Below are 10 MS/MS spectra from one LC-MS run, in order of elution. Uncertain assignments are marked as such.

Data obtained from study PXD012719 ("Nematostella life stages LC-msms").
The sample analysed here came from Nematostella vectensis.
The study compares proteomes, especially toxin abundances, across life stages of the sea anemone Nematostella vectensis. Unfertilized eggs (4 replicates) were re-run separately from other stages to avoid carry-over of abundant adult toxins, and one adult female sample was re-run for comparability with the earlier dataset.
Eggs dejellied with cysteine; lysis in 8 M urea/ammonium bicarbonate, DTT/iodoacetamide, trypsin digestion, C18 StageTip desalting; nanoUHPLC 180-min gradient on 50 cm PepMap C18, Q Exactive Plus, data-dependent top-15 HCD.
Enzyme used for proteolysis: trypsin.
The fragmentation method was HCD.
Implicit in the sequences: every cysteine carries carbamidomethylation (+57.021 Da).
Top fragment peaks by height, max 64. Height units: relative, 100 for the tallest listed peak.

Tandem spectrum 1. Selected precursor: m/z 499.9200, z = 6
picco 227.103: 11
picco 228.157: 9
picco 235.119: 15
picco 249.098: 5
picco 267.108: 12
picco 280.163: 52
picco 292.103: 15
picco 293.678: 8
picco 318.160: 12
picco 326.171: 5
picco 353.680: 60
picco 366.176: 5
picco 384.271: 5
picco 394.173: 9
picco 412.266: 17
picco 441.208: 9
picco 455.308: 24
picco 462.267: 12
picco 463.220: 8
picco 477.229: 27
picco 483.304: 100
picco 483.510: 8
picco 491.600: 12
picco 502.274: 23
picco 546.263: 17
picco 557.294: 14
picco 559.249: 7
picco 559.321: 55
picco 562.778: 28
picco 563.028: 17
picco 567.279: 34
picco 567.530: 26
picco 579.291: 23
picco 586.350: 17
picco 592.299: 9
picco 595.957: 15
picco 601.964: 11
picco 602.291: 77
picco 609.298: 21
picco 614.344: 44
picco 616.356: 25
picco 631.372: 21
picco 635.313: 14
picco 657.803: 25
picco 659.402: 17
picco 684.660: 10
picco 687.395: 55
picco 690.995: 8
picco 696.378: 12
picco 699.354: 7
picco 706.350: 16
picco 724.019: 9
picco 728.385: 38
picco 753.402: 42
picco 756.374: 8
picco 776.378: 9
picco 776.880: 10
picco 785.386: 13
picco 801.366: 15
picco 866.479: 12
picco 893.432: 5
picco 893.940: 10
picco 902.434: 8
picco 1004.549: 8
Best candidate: VRGVAMNPVEHPHGGGNH[Oxidation]QHIGHPSTVR via the M+1 peak
Reliability: moderate, 65%
Runners-up: VRGVAMNPVEHPHGGGNHQH[Oxidation]IGHPSTVR via the M+1 peak (very low, 15%)
Localization is not certain.
Ion assignments, assuming the first:
b(5)	483.304
y(5)	559.321
y(5)^2	280.163
b(6)	614.344
y(7)	753.402
b(7)	728.385
a(5)	455.308
y(9)^2	502.274
b(4)	412.266
a(6)	586.350
y(10)-H2O^2	557.294
y(15)^2	785.386
y(8)	866.479
y(6)	696.378
y(4)	462.267
y(17)^3	601.964
y(15)-NH3^2	776.880
y(17)-H2O^2 iso1	893.940
y(15)-H2O^2	776.378
y(17)^2	902.434
y(17)-H2O^2	893.432
internal PVE	326.171
internal VEH	366.176
a(4)	384.271

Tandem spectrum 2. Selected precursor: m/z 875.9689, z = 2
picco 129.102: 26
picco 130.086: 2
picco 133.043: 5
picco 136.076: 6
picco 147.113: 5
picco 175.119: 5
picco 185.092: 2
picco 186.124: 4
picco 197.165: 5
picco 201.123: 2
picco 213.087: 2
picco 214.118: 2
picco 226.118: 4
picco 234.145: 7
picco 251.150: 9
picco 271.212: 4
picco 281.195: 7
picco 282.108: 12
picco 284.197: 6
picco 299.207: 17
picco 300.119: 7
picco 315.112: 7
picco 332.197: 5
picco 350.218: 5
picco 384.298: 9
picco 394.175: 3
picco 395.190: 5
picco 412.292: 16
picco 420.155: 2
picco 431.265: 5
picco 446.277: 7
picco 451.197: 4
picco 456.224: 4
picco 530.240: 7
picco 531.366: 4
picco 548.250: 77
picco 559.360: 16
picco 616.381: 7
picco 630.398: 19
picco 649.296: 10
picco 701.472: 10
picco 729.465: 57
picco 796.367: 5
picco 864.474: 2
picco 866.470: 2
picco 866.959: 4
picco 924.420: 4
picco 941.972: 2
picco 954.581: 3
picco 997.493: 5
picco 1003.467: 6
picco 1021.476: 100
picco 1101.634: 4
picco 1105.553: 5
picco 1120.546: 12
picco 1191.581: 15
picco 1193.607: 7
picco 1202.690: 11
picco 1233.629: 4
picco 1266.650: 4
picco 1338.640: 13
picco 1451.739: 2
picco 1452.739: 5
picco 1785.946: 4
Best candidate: KGILFAVPGAFTPGCSK via the M+1 peak
Reliability: very high, 99%
Runners-up: -
Ion assignments:
y(10)	1021.476
y(5)	548.250
b(7)	729.465
y(1)-H2O	129.102
b(6)	630.398
b(3)	299.207
b(4)	412.292
b(5)	559.360
y(12)	1191.581
y(13)	1338.640
y(11)	1120.546
b(12)	1202.690
y(6)	649.296
a(7)	701.472
a(4)	384.298
y(5)-H2O	530.240
internal PGC	315.112
y(2)	234.145
b(3)-H2O	281.195
internal GIL	284.197
y(10)-H2O	1003.467
y(1)	147.113
imm. C(cam)	133.043
internal LFA	332.197
y(7)	796.367
y(14) iso1	1452.739
internal GILF	431.265
a(5)	531.366
y(9)	924.420
b(2)	186.124
parent-NH3^2	866.959
internal PGA	226.118
y(4)	451.197
a(3)	271.212
b(10)	954.581
y(3)	394.175
y(1)-NH3	130.086
y(14)	1451.739
parent-H2O^2	866.470

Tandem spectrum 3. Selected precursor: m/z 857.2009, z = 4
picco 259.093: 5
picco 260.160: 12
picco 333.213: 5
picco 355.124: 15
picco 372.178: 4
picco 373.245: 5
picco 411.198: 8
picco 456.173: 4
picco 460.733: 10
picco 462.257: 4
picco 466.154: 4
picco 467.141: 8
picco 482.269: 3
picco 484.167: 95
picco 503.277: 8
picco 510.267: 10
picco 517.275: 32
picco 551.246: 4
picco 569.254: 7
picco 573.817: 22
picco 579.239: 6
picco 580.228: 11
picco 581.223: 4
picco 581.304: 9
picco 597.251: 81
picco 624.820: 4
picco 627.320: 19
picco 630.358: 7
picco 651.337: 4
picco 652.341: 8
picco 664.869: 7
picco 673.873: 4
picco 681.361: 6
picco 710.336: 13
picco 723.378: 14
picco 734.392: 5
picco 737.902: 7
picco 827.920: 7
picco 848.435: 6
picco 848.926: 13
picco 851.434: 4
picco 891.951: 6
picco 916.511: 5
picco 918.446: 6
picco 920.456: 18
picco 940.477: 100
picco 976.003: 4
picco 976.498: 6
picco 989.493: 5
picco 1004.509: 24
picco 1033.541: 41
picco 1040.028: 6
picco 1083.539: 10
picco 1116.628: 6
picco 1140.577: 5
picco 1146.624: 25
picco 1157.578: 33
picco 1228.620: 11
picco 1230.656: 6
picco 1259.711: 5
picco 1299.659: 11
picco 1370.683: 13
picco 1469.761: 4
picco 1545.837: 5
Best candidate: ALQGHNIADLILSAGAPGAGGAVAAAPAAGGEAKAEEK via the M+1 peak
Reliability: high, 90%
Runners-up: -
Ion assignments:
y(22)^2	940.477
b(10)	1033.541
y(12)	1157.578
b(10)^2	517.275
b(11)	1146.624
y(24)^2	1004.509
b(11)^2	573.817
y(22)^3	627.320
b(9)	920.456
y(15)	1370.683
y(13)	1228.620
y(14)	1299.659
b(9)^2	460.733
y(26)^2	1083.539
internal PGAGGA	411.198
b(12)^2	630.358
b(13)-H2O^2	664.869
b(15)^2	737.902
y(19)^2	827.920
y(23)^2 iso1	976.498
y(25)^2	1040.028
y(9)	918.446
y(21)^2	891.951
b(12)	1259.711
b(7)	734.392
b(16)	1545.837
y(10)	989.493
internal EE	259.093
y(16)	1469.761
b(13)^2	673.873
y(23)^2	976.003

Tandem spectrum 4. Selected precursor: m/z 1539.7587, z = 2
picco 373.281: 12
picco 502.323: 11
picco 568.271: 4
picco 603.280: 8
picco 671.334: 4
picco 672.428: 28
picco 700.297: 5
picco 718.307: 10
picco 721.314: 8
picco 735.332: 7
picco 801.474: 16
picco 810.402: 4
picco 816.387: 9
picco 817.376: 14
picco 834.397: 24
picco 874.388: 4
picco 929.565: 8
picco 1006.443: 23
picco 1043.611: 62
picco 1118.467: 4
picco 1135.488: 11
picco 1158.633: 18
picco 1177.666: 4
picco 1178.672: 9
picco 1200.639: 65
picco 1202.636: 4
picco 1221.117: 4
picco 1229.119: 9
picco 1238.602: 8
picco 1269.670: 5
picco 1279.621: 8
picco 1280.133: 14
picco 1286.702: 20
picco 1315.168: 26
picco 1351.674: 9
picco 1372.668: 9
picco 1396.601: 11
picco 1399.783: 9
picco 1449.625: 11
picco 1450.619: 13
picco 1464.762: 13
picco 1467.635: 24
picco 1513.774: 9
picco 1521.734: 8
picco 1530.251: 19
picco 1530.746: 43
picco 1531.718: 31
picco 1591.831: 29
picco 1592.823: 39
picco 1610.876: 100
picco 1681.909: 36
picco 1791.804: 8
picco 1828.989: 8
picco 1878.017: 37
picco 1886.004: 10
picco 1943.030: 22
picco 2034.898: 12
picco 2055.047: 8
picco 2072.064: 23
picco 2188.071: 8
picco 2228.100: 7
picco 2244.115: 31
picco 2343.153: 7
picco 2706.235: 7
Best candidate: YGIDATNVGDEGGFAPNIQDNKEGLELLK via the M+1 peak
Reliability: very high, 99%
Runners-up: -
Ion assignments:
y(14)	1610.876
y(9)	1043.611
parent-NH3^2	1530.746
y(15)	1681.909
y(21)	2244.115
y(6)	672.428
y(25)^2	1315.168
b(8)	834.397
b(15)	1467.635
b(10)	1006.443
y(19)	2072.064
y(18)	1943.030
y(11)	1286.702
parent-H2O^2	1530.251
y(10)	1158.633
y(7)	801.474
b(8)-NH3	817.376
b(15)-NH3	1450.619
y(3)	373.281
b(20)	2034.898
y(4)	502.323
b(14)	1396.601
b(15)-H2O	1449.625
b(11)	1135.488
y(17)	1886.004
b(7)-NH3	718.307
y(26)^2	1372.668
y(12)	1399.783
y(23)^2	1229.119
b(8)-H2O	816.387
b(18)	1791.804
y(8)	929.565
b(6)-H2O	603.280
y(16)	1828.989
y(19)-NH3	2055.047
b(7)	735.332
y(22)	2343.153
y(11)-NH3	1269.670
internal PNIQD	568.271
b(9)-NH3	874.388
b(11)-NH3	1118.467

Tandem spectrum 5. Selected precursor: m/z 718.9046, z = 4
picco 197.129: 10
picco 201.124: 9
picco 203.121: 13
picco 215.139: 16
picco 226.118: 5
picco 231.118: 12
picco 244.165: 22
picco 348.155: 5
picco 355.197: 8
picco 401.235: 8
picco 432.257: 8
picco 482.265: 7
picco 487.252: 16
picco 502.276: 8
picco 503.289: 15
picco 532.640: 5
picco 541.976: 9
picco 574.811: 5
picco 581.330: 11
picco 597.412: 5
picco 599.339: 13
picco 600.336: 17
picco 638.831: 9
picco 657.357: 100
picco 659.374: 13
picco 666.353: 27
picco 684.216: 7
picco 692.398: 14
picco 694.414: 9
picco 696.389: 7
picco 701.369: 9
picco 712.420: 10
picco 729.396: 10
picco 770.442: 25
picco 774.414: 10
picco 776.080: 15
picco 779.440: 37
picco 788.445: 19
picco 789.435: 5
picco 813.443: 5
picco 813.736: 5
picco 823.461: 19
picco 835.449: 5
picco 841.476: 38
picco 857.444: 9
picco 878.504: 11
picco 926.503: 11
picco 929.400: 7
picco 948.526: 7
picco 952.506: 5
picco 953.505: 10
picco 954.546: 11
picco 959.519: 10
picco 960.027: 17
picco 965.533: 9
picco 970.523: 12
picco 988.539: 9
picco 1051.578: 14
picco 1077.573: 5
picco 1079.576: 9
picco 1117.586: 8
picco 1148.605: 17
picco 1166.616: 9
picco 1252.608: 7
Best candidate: EIKEVIELPVKHPELFEALGIDQPK via the M+1 peak
Reliability: high, 90%
Runners-up: -
Ion assignments:
y(6)	657.357
b(7)	841.476
y(7)	770.442
y(2)	244.165
b(7)-H2O	823.461
y(5)	600.336
y(17)^2 iso1	960.027
a(2)	215.139
y(4)	487.252
b(18)^2	1051.578
b(5)	599.339
y(9)	970.523
b(8)	954.546
b(5)-H2O	581.330
y(9)-H2O iso1	953.505
b(6)	712.420
internal PV	197.129
y(17)^2	959.519
b(6)-H2O	694.414
y(10)	1117.586
y(3)-NH3	355.197
b(4)-H2O	482.265
internal FEA	348.155
internal QP	226.118
y(9)-H2O	952.506

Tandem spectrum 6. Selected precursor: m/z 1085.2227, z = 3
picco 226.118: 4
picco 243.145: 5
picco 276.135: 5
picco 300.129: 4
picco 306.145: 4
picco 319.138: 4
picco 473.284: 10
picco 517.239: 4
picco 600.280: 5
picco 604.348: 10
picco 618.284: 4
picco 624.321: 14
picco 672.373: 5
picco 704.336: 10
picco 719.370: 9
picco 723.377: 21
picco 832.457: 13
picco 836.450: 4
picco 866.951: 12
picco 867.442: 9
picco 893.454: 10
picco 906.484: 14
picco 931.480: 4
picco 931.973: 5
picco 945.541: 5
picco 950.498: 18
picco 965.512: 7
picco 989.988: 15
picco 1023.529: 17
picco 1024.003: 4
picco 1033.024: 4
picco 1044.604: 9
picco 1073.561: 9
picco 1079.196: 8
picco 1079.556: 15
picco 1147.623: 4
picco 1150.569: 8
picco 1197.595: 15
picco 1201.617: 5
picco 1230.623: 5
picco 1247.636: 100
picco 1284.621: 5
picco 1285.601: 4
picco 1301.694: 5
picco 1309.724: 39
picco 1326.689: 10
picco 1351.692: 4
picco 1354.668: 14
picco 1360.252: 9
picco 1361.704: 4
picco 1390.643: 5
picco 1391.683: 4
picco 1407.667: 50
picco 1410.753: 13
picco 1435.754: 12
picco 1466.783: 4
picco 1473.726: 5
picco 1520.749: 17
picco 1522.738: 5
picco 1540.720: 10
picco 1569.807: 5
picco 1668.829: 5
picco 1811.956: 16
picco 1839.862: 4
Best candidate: TFNKIDIIVNNAAGNFLCPAENLSYNAIR via the M+1 peak
Reliability: high, 90%
Runners-up: TFNKIDIIVNNAAGN[Deamidated]FLCPAENLSYNAIR (very low, 10%)
A deamidated peptide is hard to tell from a heavier isotope of the unmodified one.
Ion assignments, assuming the first:
y(11)	1247.636
y(12)	1407.667
y(6)	723.377
y(8)	950.498
y(13)	1520.749
y(9)	1079.556
y(11)^2	624.321
b(7)	832.457
b(16)^2	866.951
y(12)^2	704.336
y(4)	473.284
b(5)	604.348
b(12)-NH3	1326.689
b(9)	1044.604
b(6)	719.370
y(10)	1150.569
parent-NH3^3	1079.196
b(8)	945.541
y(12)-NH3	1390.643
y(11)-NH3	1230.623
internal NK	243.145
b(12)^2	672.373
internal NNA	300.129
internal GNF	319.138
y(7)	836.450

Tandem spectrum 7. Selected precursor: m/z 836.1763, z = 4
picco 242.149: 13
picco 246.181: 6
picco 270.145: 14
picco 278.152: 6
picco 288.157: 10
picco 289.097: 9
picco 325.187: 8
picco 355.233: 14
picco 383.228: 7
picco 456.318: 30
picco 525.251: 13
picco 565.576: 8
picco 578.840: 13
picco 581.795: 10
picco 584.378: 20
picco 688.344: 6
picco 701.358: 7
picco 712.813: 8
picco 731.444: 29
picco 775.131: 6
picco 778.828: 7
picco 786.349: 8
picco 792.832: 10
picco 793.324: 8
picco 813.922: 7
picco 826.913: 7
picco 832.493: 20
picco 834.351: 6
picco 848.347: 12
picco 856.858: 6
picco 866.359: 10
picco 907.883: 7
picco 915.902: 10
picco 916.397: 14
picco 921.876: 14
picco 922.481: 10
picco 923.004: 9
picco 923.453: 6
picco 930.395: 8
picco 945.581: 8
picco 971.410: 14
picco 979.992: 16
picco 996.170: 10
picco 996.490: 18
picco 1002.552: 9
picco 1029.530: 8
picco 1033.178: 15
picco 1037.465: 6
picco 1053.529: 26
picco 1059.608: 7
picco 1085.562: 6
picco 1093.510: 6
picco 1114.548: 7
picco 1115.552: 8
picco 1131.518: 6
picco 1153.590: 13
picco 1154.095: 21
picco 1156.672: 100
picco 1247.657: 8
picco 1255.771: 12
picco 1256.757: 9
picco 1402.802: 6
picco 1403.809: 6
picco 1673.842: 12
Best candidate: LLQCGADYLHLDVMDGHFVPNLTFGAPLVK via the M+1 peak
Reliability: high, 90%
Runners-up: -
Ion assignments:
y(11)	1156.672
y(4)	456.318
y(7)	731.444
y(21)^2	1154.095
y(8)	832.493
y(6)	584.378
b(3)	355.233
y(11)^2	578.840
y(27)^3	996.170
internal CGA	289.097
internal PNL	325.187
y(9)	945.581
y(10)	1059.608
y(2)	246.181
y(13) iso1	1403.809
y(20)^2	1085.562
y(13)	1402.802

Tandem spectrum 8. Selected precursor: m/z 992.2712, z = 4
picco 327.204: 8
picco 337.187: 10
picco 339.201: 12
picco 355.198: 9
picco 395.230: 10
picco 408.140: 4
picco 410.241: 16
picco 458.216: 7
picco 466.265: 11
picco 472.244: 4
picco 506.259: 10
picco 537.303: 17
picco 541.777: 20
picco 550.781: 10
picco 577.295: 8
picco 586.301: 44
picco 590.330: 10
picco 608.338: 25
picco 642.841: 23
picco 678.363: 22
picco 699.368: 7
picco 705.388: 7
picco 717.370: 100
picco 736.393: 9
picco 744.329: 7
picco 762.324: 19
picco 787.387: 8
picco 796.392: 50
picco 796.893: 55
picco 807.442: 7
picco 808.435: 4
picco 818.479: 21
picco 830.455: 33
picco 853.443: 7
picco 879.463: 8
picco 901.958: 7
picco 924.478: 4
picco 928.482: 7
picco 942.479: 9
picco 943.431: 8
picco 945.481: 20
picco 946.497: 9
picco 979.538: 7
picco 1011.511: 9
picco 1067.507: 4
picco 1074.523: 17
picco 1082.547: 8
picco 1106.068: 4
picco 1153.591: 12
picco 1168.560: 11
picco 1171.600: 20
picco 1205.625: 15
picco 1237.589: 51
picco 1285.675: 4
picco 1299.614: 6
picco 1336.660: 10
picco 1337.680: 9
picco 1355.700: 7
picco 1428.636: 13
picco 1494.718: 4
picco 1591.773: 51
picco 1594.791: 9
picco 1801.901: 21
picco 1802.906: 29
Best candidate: ITAADVQTAASAALAAQPTPVAAAPIPGTVYEDIPLSNMR via the M+3 peak
Reliability: high, 90%
Runners-up: -
Ion assignments:
y(6)	717.370
y(14)^2 iso1	796.893
y(14)	1591.773
y(10)	1237.589
y(14)^2	796.392
y(7)	830.455
y(16) iso1	1802.906
y(16)	1801.901
b(13)	1171.600
y(8)	945.481
y(9)	1074.523
internal PTPVAA	537.303
internal PVAAA	410.241
b(4)-H2O	339.201
b(13)-H2O	1153.591
internal PTPVA	466.265
internal PTPV	395.230
y(11)	1336.660
b(15)-H2O	1337.680
b(10)	942.479
internal PGTV	355.198
b(11)-H2O	1011.511
y(14)-H2O^2	787.387
b(12)-H2O	1082.547
internal AALA	327.204
b(9)-H2O	853.443
b(7)	699.368
y(17)-NH3^2	928.482
b(15)	1355.700
internal YED	408.140
b(10)-H2O	924.478
y(21)^2	1106.068
y(13)	1494.718
b(5)	472.244

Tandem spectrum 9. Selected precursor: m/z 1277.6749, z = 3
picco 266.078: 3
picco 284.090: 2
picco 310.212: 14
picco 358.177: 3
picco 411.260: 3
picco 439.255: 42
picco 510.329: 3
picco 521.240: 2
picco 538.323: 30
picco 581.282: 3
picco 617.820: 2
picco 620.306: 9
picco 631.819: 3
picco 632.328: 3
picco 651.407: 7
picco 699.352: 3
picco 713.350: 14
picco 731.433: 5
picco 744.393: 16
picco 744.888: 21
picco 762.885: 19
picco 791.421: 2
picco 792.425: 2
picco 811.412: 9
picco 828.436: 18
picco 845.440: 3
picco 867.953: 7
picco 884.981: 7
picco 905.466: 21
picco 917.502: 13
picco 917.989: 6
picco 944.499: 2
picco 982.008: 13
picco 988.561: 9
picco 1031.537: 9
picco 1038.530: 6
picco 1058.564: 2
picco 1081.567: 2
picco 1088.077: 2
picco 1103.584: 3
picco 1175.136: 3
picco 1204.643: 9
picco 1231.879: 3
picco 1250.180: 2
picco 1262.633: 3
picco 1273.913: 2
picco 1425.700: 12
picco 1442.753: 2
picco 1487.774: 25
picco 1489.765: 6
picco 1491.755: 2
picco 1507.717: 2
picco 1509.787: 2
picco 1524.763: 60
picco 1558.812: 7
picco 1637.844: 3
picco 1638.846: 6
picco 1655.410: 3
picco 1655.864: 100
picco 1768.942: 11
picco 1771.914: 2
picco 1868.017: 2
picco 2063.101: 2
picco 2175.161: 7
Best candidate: CIVAHPINPPYYVPLVEVIPAPWTDASVIEQTIK via the M+1 peak
Reliability: very high, 99%
Runners-up: -
Ion assignments:
y(15)	1655.864
b(13)	1524.763
internal PLVE	439.255
internal PLVEV	538.323
y(13)	1487.774
y(13)^2 iso1	744.888
b(8)	905.466
b(13)^2	762.885
y(15)^2	828.436
y(13)^2	744.393
b(12)^2	713.350
internal VPL	310.212
b(16)^2	917.502
b(17)^2	982.008
b(12)	1425.700
y(16)	1768.942
b(14)^2	811.412
b(18)^2	1031.537
y(9)	988.561
y(11)	1204.643
internal PPYYV	620.306
b(19)	2175.161
y(16)^2	884.981
b(15)^2	867.953
internal PLVEVI	651.407
y(14)	1558.812
y(15)-NH3	1638.846
y(6)	731.433
b(11)	1262.633
b(11)^2	631.819
y(15)-H2O	1637.844
b(5)	581.282
internal PPY	358.177
y(10)	1103.584
y(17)	1868.017
b(10)-H2O	1081.567
b(7) iso1	792.425
b(13)-NH3	1507.717
b(27)-H2O^2	1491.755
b(7)	791.421
internal PPYY	521.240
b(19)^2	1088.077

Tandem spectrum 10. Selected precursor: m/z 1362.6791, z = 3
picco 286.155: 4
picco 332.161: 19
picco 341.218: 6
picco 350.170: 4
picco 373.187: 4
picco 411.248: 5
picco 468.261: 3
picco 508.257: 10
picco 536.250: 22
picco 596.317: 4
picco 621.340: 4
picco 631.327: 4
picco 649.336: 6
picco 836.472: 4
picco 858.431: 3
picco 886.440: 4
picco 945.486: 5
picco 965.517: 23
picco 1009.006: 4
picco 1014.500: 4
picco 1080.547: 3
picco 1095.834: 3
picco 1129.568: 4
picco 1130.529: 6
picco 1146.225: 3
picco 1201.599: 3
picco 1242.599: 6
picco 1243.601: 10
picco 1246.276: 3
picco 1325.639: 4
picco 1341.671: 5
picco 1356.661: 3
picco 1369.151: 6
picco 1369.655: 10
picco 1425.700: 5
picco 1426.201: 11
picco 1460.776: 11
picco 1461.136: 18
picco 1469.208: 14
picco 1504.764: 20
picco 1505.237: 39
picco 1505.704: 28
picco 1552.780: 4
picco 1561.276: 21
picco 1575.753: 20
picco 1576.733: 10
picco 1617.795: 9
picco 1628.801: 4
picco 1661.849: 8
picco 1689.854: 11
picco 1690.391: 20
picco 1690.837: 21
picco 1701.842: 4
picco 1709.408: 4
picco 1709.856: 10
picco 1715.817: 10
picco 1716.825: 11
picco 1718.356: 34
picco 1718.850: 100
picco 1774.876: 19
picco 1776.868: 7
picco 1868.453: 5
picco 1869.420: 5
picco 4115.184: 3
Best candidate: YSVWIGGSILASLSTFQQMWISKQEYDESGPAIVHR via the M+2 peak
Reliability: very high, 99%
Runners-up: -
Ion assignments:
y(31)^2 iso1	1718.850
y(31)^2	1718.356
y(9)	965.517
b(4)	536.250
y(27)^2	1561.276
b(3)-H2O	332.161
y(32)^2	1774.876
y(25)^2	1469.208
y(24)^2 iso1	1426.201
y(15) iso1	1716.825
y(30)^2	1689.854
y(31)-NH3^2	1709.856
y(11)	1243.601
a(4)	508.257
y(23)^2 iso1	1369.655
y(15)	1715.817
y(28)^2	1617.795
b(5)	649.336
y(23)^2	1369.151
b(9)-H2O	945.486
y(3)	411.248
y(24)^2	1425.700
b(5)-H2O	631.327
b(3)	350.170
y(8)	836.472
y(22)^2	1325.639
internal SVW	373.187
a(5)	621.340
y(27)-NH3^2	1552.780
y(14)	1628.801
y(20)^2	1201.599
y(15)^2	858.431
y(10)	1080.547